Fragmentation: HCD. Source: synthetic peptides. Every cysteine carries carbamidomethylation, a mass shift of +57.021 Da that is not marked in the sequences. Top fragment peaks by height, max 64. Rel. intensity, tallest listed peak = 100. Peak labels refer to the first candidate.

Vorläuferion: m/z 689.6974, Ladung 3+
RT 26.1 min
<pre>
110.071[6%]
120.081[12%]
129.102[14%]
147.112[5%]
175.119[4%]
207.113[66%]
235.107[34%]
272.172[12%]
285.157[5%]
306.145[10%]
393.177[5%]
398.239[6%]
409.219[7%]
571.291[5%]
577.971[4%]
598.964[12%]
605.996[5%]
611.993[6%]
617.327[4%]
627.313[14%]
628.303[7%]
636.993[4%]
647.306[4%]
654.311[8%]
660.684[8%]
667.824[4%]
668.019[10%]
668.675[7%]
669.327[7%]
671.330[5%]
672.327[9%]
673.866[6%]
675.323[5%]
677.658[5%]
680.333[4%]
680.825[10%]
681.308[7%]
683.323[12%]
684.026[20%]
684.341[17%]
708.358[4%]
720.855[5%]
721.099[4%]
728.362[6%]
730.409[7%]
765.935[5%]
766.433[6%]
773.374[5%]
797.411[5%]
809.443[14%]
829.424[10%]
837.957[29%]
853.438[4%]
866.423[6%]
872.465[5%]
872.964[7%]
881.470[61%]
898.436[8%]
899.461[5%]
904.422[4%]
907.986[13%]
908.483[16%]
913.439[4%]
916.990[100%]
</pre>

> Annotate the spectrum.
110.071 [imm H]; 120.081 [imm F]; 129.102 [y1-H2O]; 147.112 [y1]; 207.113 [a2]; 235.107 [b2]; 306.145 [b3]; 393.177 [b4]; 409.219 [internal IHTG]; 617.327 [y10++]; 660.684 [y18+++]; 673.866 [y11++]; 684.026 [precursor-NH3+++]; 730.409 [y12++]; 765.935 [y13++]; 766.433 [y13++ isotope]; 809.443 [y14++]; 837.957 [y15++]; 872.465 [y16-H2O++]; 872.964 [y16-NH3++]; 881.470 [y16++]; 907.986 [y17-H2O++]; 908.483 [y17-NH3++]; 916.990 [y17++]

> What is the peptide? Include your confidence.
SFASGSALLQHQRIHTGEK [confident, 99%]